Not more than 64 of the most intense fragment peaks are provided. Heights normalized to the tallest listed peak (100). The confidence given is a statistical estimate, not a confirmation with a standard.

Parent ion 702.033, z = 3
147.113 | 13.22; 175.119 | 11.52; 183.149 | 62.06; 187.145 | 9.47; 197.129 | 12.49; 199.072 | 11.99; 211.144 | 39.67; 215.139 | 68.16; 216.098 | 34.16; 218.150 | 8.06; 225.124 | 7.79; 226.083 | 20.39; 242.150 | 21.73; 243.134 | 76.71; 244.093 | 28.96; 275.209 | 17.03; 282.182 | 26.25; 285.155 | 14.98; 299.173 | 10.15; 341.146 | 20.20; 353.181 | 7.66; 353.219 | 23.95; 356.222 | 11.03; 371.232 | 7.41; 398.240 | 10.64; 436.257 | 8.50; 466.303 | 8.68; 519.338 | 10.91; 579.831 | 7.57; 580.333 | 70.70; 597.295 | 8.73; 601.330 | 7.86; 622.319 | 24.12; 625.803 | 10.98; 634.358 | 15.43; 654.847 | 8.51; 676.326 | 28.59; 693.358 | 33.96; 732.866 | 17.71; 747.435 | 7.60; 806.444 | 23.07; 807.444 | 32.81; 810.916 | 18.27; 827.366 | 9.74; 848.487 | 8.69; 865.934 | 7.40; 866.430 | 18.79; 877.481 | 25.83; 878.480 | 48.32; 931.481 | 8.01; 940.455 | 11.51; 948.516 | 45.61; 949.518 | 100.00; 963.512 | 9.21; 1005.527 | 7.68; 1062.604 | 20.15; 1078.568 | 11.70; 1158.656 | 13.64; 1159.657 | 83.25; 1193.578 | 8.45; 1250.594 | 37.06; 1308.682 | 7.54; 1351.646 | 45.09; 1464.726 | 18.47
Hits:
#1 LELQGVITGDDDTIDMIKK	firm, 99%
Modifications: none; Monoisotopic mass: 2103.0769 Da; Cleavages seen: 14 of 18; Source protein: Signal peptide peptidase SppA (sppA, A0ABX6EKL0); Observed mass: 2103.077 Da; Residues the ladder does not order: L1-E2, G5-V6, M16-I17
Peaks accounted for:
ion	m/z
y1	147.113
a2	215.139
b2-H2O	225.124
b2	243.134
y2	275.209
int. QGV	285.155
int. LQG	299.173
b3	356.222
int. GVIT	371.232
int. LQGV	398.240
y4	519.338
y10(2+)	597.295
y11(2+)	625.803
y5	634.358
y12(2+)	676.326
y13(2+)	732.866
y6	747.435
y15(2+)	810.916
y7	848.487
y16-H2O(2+)	865.934
y16-NH3(2+)	866.430
y17(2+)	931.481
y8	963.512
y10	1193.578
y11	1250.594
y12	1351.646
y13	1464.726
Further peaks fit a co-eluting peptide: NEPIAALAGEAFAK [z=2] - y2 218.150, b2 244.093, b3 341.146, y4 436.257, y6 622.319, y7 693.358, y8 806.444, y9 877.481, y10 948.516, y12 1158.656

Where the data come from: The sample analysed here came from Methylocystis hydrogenophila. Sample conditions: strain: SC2; material: cells. Protein digestion was performed with trypsin. The peptides were measured on Q Exactive.